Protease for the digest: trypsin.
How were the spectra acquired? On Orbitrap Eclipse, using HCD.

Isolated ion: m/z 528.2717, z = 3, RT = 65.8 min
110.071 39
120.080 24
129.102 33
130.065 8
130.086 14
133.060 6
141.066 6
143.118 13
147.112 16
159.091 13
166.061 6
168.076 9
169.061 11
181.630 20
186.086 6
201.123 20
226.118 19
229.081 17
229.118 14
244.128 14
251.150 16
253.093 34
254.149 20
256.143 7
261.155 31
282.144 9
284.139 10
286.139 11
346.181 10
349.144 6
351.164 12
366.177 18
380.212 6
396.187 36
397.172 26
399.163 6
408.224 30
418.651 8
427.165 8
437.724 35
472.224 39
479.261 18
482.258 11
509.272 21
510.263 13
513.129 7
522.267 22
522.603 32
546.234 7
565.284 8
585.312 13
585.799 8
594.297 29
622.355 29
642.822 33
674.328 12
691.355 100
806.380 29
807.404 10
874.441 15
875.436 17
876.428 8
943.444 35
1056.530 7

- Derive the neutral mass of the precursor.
  1581.793 Da = 3 × (m/z − 1.00728).

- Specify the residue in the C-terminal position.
  Lysine, i.e. K.

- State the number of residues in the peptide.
  Number of residues: 13.

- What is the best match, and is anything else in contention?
    QGLDILHDPWFNK, probability 0.99

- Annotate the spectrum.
  691.355 y_5 | 110.071 Imm-H | 472.224 y_7++ | 396.187 b_4-H2O | 437.724 b_8-H2O++ | 943.444 y_7 | 253.093 int HD | 129.102 y_1-H2O | 642.822 y_10++ | 522.603 p-NH3+++ | 261.155 y_2 | 408.224 y_3 | 806.380 y_6 | 622.355 b_6-H2O | 594.297 y_4 | 397.172 b_4-NH3 | 120.080 Imm-F | 522.267 p-H2O+++ | 509.272 b_5-H2O | 201.123 int LD-CO | 366.177 int LHD | 479.261 int DILH | 875.436 b_8-NH3 | 147.112 y_1 | 251.150 int LH | 874.441 b_8-H2O | 244.128 y_2-NH3 | 130.086 y_1-NH3 | 229.118 int LD | 510.263 b_5-NH3 | 159.091 Imm-W | 585.312 y_9++ | 674.328 y_5-NH3 | 169.061 b_2-NH3 | 286.139 int GLD | 346.181 y_5++ | 284.139 int PW | 282.144 b_3-NH3 | 168.076 b_2-H2O | 256.143 int PW-CO | 546.234 int DPWF | 1056.530 y_8 | 399.163 int DPW | 380.212 b_7-H2O++ | 186.086 b_2

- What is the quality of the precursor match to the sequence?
  The calculated m/z is 528.2719, so the error is -0.4 ppm.

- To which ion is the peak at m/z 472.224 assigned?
  The peak at m/z 472.224 is assigned to y_7++, which represents the last 7 residues (HDPWFNK), charge 2+.

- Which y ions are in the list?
  y1, y2, y3, y4, y5, y6, y7, y8, y9 and y10.

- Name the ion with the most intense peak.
  Peak m/z 691.355 -> y_5: the last 5 residues (PWFNK), charge 1+.